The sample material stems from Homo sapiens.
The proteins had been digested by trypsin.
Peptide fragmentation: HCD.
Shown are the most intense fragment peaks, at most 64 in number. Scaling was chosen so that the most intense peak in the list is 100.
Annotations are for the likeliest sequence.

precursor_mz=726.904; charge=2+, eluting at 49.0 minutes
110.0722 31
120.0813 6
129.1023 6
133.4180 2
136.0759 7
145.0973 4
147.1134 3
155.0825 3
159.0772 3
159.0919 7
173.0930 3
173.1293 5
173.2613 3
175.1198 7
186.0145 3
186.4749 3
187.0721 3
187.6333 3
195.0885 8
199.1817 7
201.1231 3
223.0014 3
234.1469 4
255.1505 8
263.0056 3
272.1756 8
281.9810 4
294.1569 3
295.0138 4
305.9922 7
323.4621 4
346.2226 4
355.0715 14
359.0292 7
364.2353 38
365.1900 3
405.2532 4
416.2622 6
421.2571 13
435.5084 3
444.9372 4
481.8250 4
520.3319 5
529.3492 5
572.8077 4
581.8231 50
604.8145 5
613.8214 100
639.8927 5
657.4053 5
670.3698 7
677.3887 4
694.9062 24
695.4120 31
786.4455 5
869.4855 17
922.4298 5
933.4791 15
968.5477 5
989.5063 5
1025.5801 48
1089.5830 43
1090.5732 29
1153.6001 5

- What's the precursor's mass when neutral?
  1451.793 Da, where the mass equals 2 times (m/z − 1.00728).

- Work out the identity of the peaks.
  175.1198 y1 +R; 416.2622 y4 +GIA; 529.3492 y5 +L; 657.4053 y6 +Q; 786.4455 y7 +E; 933.4791 y8 +M[+15.9949]; 1089.5830 y10 +GV; 613.8214 y11 2+ +H; 670.3698 y12 2+ +L; 364.2353 b3 +LLH; 421.2571 b4 +G; 520.3319 b5 +V; 869.4855 y8-CH4SO; 1025.5801 y10-CH4SO; 581.8231 y11-CH4SO 2+; 604.8145 y11-H2O 2+; 346.2226 b3-H2O; 199.1817 a2; 694.9062 parent-CH4SO 2+; 195.0885 int(HG); 294.1569 int(HGV); 110.0722 imm(H); 695.4120 parent-CH4SO 2+ 13C

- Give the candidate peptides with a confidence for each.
  LLHGVM[+15.9949]EQLGIAR, confident